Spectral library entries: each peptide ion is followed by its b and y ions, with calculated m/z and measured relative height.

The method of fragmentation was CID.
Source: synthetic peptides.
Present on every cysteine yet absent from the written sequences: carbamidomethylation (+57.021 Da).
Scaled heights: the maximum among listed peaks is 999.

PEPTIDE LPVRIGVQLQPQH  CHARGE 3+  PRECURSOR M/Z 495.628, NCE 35
156.077,87 <y1>
211.144,65 <b2>
284.135,43 <y2>
311.669,87 <y5^2>
318.713,43 <b6^2>
368.247,87 <b7^2>
375.698,217 <y6^2>
381.188,717 <y3>
425.233,22 <y7^2>
432.277,630 <b8^2>
453.743,43 <y8^2>
466.314,109 <b4>
488.819,130 <b9^2>
509.247,65 <y4>
510.285,43 <y9^2>
552.848,739 <b10^2>
579.398,43 <b5>
588.336,65 <y10^2>
601.374,43 <b11^2>
622.331,391 <y5>
636.419,43 <b6>
637.870,999 <y11^2>
665.404,130 <b12^2>
686.396,652 <y12^2>
735.488,196 <b7>
750.389,109 <y6>
863.546,109 <b8>
976.630,43 <b9>

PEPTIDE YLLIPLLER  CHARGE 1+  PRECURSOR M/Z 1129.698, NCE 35
390.239,468 <b3>
417.246,78 <y3>
503.323,78 <b4>
530.330,47 <y4>
600.376,328 <b5>
627.382,999 <y5>
713.460,390 <b6>
740.466,359 <y6>
826.544,140 <b7>
853.551,219 <y7>
955.586,47 <b8>
966.635,94 <y8>

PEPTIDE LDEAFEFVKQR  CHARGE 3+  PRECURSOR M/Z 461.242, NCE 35
229.118,120 <b2>
339.208,20 <y5^2>
358.161,30 <b3>
403.730,20 <y6^2>
429.198,20 <b4>
431.272,20 <y3>
477.264,140 <y7^2>
512.782,140 <y8^2>
577.304,999 <y9^2>
634.817,300 <y10^2>